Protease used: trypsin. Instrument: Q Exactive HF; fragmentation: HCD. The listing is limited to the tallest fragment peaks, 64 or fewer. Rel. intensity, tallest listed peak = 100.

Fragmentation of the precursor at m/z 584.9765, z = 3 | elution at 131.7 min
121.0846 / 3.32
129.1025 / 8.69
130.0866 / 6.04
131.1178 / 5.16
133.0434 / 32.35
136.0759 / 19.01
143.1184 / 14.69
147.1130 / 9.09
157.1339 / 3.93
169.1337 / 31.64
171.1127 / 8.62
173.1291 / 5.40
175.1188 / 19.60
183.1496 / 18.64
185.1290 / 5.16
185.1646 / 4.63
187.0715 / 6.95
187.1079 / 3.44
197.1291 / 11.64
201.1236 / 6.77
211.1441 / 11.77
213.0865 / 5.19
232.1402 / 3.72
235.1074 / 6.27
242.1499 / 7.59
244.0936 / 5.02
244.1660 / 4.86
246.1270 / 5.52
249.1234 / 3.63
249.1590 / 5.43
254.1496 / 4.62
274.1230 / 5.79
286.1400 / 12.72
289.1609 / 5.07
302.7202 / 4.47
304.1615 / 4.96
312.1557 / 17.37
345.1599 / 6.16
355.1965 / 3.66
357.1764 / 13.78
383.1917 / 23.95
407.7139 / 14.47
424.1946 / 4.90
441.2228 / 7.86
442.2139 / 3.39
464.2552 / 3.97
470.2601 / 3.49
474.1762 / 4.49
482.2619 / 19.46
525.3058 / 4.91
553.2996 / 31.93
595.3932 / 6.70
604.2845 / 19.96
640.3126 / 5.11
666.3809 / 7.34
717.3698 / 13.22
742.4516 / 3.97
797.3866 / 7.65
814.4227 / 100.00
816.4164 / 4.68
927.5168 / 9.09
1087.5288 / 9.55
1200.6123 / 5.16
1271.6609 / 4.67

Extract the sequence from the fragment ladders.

The neutral mass calculated from the precursor m/z 584.9765 and charge 3+ is 1751.908 Da.

The y-ion series, read from the C-terminus, with a start of 19.018 (water plus a proton):
y1 175.1188: +156.1010 = R
y2 304.1615: +129.0427 = E
y3 441.2228: +137.0613 = H
y4 604.2845: +163.0617 = Y
y5 717.3698: +113.0853 = L/I
y6 814.4227: +97.0529 = P
y7 927.5168: +113.0941 = L/I
y8 1087.5288: +160.0120 = C(+57.02)
y9 1200.6123: +113.0835 = L/I
y10 1271.6609: +71.0486 = A
Spacing between the final y ion and MH+: 481.25 = a gap (residues unknown)

Series: b; read from: N-terminus; start: a proton (1.007):
b2 197.1291: +196.1218 = a mass that would fit P + V
b3 312.1557: +115.0266 = D
b4 383.1917: +71.0360 = A
b5 482.2619: +99.0702 = V
b6 553.2996: +71.0377 = A
b7 666.3809: +113.0813 = L/I

Putting the steps together: <gap 196.1218>DAVALC(cam)LPLYHER. This is not a full sequence. Read L as L or I.

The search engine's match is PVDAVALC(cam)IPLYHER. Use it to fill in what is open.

Gap 196.1218 -> PV (196.121)
The whole peptide comes to 1751.903 Da, against 1751.908 measured.

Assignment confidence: confident
Peak annotations: 814.42 -> y6; 133.04 -> C(cam) immonium; 553.30 -> b6; 169.13 -> a2; 383.19 -> b4; 604.28 -> y4; 175.12 -> y1; 482.26 -> b5; 136.08 -> Y immonium; 183.15 -> int. IP-28; 312.16 -> b3; 143.12 -> int. AV-28; 407.71 -> y6^2+; 357.18 -> int. DAVA; 717.37 -> y5; 286.14 -> int. VDA; 211.14 -> int. IP; 197.13 -> b2; 1087.53 -> y8; 927.52 -> y7; 171.11 -> int. AV; 441.22 -> y3; 797.39 -> y6-17; 242.15 -> int. AVA; 666.38 -> b7; 187.07 -> int. DA; 345.16 -> int. ALC(cam); 274.12 -> int. LC(cam); 246.13 -> int. LC(cam)-28; 1200.61 -> y9; 185.13 -> int. AL; 640.31 -> int. PLYHE; 304.16 -> y2; 525.31 -> a6; 424.19 -> y3-17; 1271.66 -> y10; 464.26 -> y7^2+; 157.13 -> int. AL-28; 355.20 -> a4